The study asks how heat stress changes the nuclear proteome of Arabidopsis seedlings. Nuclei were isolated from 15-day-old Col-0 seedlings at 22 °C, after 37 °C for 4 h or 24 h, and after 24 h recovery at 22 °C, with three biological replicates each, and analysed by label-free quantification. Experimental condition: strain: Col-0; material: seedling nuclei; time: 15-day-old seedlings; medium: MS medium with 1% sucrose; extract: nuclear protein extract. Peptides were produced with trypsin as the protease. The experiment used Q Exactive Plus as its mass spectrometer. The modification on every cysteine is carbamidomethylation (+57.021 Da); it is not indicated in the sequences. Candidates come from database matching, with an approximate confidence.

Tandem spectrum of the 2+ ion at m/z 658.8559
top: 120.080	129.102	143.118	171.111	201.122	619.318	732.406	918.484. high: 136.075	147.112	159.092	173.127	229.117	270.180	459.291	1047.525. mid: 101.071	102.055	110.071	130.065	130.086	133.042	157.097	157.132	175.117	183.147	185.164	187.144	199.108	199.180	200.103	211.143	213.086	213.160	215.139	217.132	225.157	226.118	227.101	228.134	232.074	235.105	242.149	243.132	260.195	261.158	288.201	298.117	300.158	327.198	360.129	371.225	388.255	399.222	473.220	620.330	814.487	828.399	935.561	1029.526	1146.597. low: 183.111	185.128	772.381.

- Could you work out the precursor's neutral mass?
  The value is 1315.697 Da, the product of (m/z − 1.00728) and 2.

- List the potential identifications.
  GLVEWLCAQLK
Match probability: 0.99
Runners-up: n/a

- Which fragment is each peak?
  143.12	a2
918.48	y7
171.11	b2
732.41	y6
619.32	y5
129.10	y1-H2O
201.12	int VE-CO
1047.53	y8
270.18	b3
159.09	immonium W
229.12	int VE
147.11	y1
459.29	y4
130.09	y1-NH3
260.20	y2
371.23	y3-NH3
102.06	immonium E
1146.60	y9
133.04	immonium C(cam)
101.07	immonium Q
388.26	y3
200.10	int AQ
399.22	b4
185.16	int LV-CO
242.15	int QL
1029.53	y8-H2O
213.16	int LV
232.07	int CA

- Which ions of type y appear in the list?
  y1, y2, y3, y4, y5, y6, y7, y8 and y9.

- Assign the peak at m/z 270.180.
  What appears at m/z 270.180 is b3, namely the first 3 residues (GLV), charge 1+.